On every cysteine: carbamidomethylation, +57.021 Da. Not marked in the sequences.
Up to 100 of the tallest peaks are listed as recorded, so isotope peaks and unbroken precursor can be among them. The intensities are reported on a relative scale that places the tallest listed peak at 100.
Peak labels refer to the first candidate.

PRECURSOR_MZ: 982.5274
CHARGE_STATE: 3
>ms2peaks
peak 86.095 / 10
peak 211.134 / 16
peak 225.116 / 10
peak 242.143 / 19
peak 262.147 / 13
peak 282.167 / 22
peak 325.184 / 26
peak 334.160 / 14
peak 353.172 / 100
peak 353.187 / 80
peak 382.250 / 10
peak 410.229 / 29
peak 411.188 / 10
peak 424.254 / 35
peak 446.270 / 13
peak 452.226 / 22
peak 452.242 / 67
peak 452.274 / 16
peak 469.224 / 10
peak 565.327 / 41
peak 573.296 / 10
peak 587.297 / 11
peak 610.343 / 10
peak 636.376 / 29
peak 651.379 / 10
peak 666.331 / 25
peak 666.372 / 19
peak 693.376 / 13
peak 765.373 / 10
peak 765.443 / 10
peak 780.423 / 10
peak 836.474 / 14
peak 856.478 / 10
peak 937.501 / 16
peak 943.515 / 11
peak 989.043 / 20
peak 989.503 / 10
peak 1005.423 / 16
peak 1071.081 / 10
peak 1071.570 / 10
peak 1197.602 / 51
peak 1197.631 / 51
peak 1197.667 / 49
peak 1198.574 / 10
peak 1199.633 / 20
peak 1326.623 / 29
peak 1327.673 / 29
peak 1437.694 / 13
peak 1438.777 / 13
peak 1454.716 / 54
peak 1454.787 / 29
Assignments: 262.147 y2; 446.270 y4; 836.474 y8; 937.501 y9; 1197.631 y11; 1454.716 y13; 989.043 y18^2+; 353.187 b3; 452.242 b4; 565.327 b5; 636.376 b6; 693.376 b7; 410.229 y8-NH3^2+; 1437.694 y13-NH3; 325.184 a3; 424.254 a4; 651.379 internal PIAQIQ; 86.095 Imm-L/I
Best match: [Gln->pyro-Glu]-QLQVLAGIYPIAQIQEPYTAVGYLASR, 90%
Elemental formula: C137H213N33O39
Calculated mass: 2944.5698 Da
Precursor error: -3.2 ppm
Intensity explained: 45%
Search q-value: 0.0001
From protein: Guanine nucleotide-binding protein-like 1 (GNL1, P36915)
Organism: Homo sapiens
Precursor neutral mass: 2944.560 Da
Residues the ladder does not order: Q1-Q3, I8-Y9, P10-I14, Q15-E16, P17-Y18, A20-Y23, L24-A25, S26-R27

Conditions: This sample is of Homo sapiens origin. The sample: strain: induced pluripotent stem cell line 606A1, passage 46; material: cell lysate. Proteolytic enzyme: trypsin. Note that the instrument was TripleTOF 5600.